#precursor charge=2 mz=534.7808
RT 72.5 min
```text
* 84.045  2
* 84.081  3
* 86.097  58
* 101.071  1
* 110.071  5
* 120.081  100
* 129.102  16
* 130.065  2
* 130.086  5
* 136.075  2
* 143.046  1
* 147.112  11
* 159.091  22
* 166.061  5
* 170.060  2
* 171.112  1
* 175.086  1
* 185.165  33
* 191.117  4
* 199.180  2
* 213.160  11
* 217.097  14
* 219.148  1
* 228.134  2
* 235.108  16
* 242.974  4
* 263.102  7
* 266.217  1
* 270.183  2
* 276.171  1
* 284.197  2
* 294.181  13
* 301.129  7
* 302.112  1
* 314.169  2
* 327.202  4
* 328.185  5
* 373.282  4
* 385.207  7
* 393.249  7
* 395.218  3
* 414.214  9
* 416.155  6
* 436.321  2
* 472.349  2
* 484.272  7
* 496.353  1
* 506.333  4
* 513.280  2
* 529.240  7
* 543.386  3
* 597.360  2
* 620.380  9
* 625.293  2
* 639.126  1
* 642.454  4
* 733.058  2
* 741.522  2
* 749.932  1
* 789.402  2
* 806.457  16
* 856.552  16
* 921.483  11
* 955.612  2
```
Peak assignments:
84.081 immonium K-NH3
86.097 immonium L/I
120.081 immonium F
129.102 y1-H2O
130.086 y1-NH3
147.112 y1
159.091 immonium W
185.165 internal LV-CO
213.160 internal LV
228.134 internal NL
235.108 a2
263.102 b2
276.171 y2-H2O
294.181 y2
301.129 internal WN
302.112 internal DW
327.202 internal NLV
393.249 y3
395.218 y6-NH3²⁺
414.214 internal WNL
416.155 internal DWN
506.333 y4
513.280 internal WNLV
529.240 internal DWNL
620.380 y5
806.457 y6
921.483 y7
Assignment: FDWNLVFK, near certain
Elemental formula: C54H73N11O12
Matched intensity: 76%
Bonds covered: 7 of 7
Protein's organism: Homo sapiens

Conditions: Taxon: Homo sapiens. The sample: strain: HCA2-hTert; material: primary fibroblasts; genotype: ATG7 knockout; treatment: heavy SILAC labeling (13C6 Arg, 13C6 Lys); time: 4 days of labeling; medium: SILAC MEM with 15% dialyzed FBS; setting: confluent quiescent culture. Note that fragmentation was by HCD.